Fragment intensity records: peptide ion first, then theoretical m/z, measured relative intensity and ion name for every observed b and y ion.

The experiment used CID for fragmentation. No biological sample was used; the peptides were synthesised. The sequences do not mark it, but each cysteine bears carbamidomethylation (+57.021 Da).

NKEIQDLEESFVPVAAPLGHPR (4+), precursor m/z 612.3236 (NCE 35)
226.134	2	y(6)+++
243.145	3	b(2)+
272.172	2	y(2)+
307.169	1	b(5)++
338.698	20	y(6)++
364.682	2	b(6)++
372.188	6	b(3)+
374.217	2	y(7)++
409.231	4	y(3)+
421.224	8	b(7)++
449.923	2	y(13)+++
459.269	2	y(9)++
466.252	5	y(4)+
485.272	15	b(4)+
492.937	5	y(14)+++
507.796	100	y(10)++
535.951	8	y(15)+++
550.267	16	b(9)++
557.330	41	y(11)++
573.646	5	y(16)+++
579.336	4	y(5)+
593.783	45	b(10)++
630.864	18	y(12)++
654.674	6	y(18)+++
667.317	19	b(11)++
674.380	43	y(13)++
676.389	8	y(6)+
692.369	2	y(19)+++
716.851	72	b(12)++
725.708	2	b(20)+++
728.357	10	b(6)+
735.383	4	y(20)+++
738.902	38	y(14)++
747.426	2	y(7)+
758.058	1	b(21)+++
765.378	1	b(13)++
778.081	4	y(21)+++
803.423	24	y(15)++
818.463	4	y(8)+
841.441	11	b(7)+
850.430	1	b(15)++
859.965	2	y(16)++
917.532	3	y(9)+
934.475	1	b(17)++
970.484	6	b(8)+
1014.584	2	y(10)+
1432.695	1	b(12)+

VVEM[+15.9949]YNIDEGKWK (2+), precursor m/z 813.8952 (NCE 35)
328.187	12	b(3)+
333.192	36	y(2)+
381.693	6	y(6)++
438.235	9	y(7)++
461.287	27	y(3)+
475.222	24	b(4)+
495.256	15	y(8)++
518.309	42	y(4)+
576.788	6	y(9)++
638.285	12	b(5)+
647.351	79	y(5)+
650.306	58	y(10)++
714.827	100	y(11)++
740.842	15	b(12)++
752.328	30	b(6)+
762.378	64	y(6)+
764.361	33	y(12)++
865.412	21	b(7)+
875.462	36	y(7)+
980.439	45	b(8)+
989.505	64	y(8)+
1109.482	21	b(9)+
1152.568	55	y(9)+
1166.503	6	b(10)+
1294.598	12	b(11)+
1299.604	21	y(10)+
1428.646	15	y(11)+
1480.678	15	b(12)+

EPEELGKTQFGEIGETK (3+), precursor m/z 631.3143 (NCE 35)
248.160	5	y(2)+
338.679	9	y(6)++
377.203	3	y(3)+
434.225	20	y(4)+
440.724	18	y(8)++
547.309	15	y(5)+
555.277	11	y(10)++
580.285	35	b(10)++
598.272	2	b(5)+
619.325	35	y(11)++
647.836	100	y(12)++
655.293	1	b(6)+
673.317	1	b(12)++
676.351	9	y(6)+
704.378	31	y(13)++
733.373	37	y(7)+
768.899	13	y(14)++
822.891	3	b(15)++
833.420	8	y(15)++
880.441	28	y(8)+
881.947	10	y(16)++
1008.500	1	y(9)+

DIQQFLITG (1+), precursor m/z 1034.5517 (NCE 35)
485.235	2	b(4)+
632.304	6	b(5)+
745.388	30	b(6)+
806.441	1	y(7)+
858.472	100	b(7)+
959.520	84	b(8)+

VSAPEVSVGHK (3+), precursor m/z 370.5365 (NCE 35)
187.108	8	b(2)+
264.150	3	y(5)++
313.685	6	y(6)++
341.193	3	y(3)+
426.732	25	y(8)++
440.262	2	y(4)+
462.251	79	y(9)++
484.240	4	b(5)+
505.767	100	y(10)++
527.294	4	y(5)+

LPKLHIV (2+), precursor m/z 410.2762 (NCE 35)
211.144	8	b(2)+
226.665	1	b(4)++
231.170	12	y(2)+
295.195	30	b(5)++
305.208	20	y(5)++
339.239	4	b(3)+
351.737	100	b(6)++
353.734	92	y(6)++
368.229	3	y(3)+
452.323	1	b(4)+
481.313	5	y(4)+
589.382	29	b(5)+
609.408	18	y(5)+
702.466	4	b(6)+
706.461	20	y(6)+

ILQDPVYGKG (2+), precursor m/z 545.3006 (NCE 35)
204.134	2	y(2)+
227.175	31	b(2)+
261.156	14	y(3)+
262.147	1	y(5)++
310.674	2	y(6)++
355.234	17	b(3)+
424.219	25	y(4)+
432.217	32	y(8)++
470.261	24	b(4)+
488.759	18	y(9)++
507.785	7	b(9)++
523.287	3	y(5)+
620.340	41	y(6)+
666.382	18	b(6)+
735.367	52	y(7)+
829.445	21	b(7)+
863.426	100	y(8)+
886.467	5	b(8)+
976.510	7	y(9)+